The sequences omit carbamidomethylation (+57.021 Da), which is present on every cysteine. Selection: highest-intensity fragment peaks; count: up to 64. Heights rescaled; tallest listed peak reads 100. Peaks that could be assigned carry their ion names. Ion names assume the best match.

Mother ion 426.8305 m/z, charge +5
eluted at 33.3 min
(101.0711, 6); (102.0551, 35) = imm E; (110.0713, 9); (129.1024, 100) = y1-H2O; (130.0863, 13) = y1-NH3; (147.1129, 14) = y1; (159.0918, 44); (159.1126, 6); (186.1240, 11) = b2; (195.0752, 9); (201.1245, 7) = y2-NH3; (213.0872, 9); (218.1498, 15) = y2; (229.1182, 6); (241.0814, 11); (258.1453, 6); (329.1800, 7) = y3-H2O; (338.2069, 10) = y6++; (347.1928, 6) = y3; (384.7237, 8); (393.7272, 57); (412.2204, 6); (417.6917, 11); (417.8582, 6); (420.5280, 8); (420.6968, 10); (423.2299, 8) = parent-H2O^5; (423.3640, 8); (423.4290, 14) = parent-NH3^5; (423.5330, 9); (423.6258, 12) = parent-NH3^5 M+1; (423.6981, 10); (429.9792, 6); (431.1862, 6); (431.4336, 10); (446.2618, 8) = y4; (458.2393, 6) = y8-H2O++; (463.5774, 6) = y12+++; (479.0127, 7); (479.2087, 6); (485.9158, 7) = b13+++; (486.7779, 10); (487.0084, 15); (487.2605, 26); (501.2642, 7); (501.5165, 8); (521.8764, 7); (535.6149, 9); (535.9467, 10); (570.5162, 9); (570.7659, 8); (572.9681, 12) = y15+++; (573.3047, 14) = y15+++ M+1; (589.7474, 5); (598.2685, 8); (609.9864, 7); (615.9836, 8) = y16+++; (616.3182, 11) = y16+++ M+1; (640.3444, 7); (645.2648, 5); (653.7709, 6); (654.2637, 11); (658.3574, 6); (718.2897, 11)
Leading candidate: GKVEAEKARPMEETKVEAK
Conf.: 0.99
Mods: none | Formula: C90H156N26O31S | Precursor mass error: +0.5 ppm | Intensity explained: 42% | Residues the ladder does not order: G1-K2, A5-K7, A8-E13, T14-K15

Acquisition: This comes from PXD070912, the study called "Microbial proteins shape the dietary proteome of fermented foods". Sample details: material: tempeh; extract: SDS lysate, S-Trap tryptic peptides. The peptides come from proteins digested with trypsin. These are HCD spectra acquired on Orbitrap Exploris 480.